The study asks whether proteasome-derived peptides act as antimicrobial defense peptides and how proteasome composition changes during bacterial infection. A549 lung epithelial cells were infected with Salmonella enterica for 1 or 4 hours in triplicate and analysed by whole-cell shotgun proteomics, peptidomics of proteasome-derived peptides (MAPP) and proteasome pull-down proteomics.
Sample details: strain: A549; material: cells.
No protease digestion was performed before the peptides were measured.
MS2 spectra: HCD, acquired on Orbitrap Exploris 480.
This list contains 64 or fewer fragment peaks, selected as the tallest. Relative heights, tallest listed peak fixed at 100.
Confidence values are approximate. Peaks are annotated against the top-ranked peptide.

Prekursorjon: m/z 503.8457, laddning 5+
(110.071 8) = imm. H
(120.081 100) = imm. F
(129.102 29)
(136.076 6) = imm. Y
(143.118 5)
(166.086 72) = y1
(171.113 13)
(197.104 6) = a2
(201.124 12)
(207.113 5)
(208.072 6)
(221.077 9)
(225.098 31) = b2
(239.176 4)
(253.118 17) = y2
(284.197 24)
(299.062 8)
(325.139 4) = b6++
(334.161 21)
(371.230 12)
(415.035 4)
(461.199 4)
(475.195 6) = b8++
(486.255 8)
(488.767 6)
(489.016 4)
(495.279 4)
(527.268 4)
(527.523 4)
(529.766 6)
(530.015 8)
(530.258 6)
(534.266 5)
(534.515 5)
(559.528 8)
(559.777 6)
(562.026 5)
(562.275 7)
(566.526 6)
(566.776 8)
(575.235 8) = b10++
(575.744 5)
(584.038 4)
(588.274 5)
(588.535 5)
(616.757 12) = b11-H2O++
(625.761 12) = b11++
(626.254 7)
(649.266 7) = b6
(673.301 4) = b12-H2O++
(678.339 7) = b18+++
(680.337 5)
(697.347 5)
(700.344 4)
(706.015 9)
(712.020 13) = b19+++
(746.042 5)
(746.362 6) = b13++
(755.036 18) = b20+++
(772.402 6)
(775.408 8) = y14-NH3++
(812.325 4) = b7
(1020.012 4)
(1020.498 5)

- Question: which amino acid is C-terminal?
  Phenylalanine, F.

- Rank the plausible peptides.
  SHGTHEYHAETIKNVRTATESF
Conf.: 99%

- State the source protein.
  Pyruvate kinase PKM (PKM, P14618, Homo sapiens), residues 77 to 98.

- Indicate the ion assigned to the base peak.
  That peak, m/z 120.081, is imm. F: the immonium ion of phenylalanine.

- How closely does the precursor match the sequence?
  Error in ppm: +1.3 (calculated m/z 503.8450).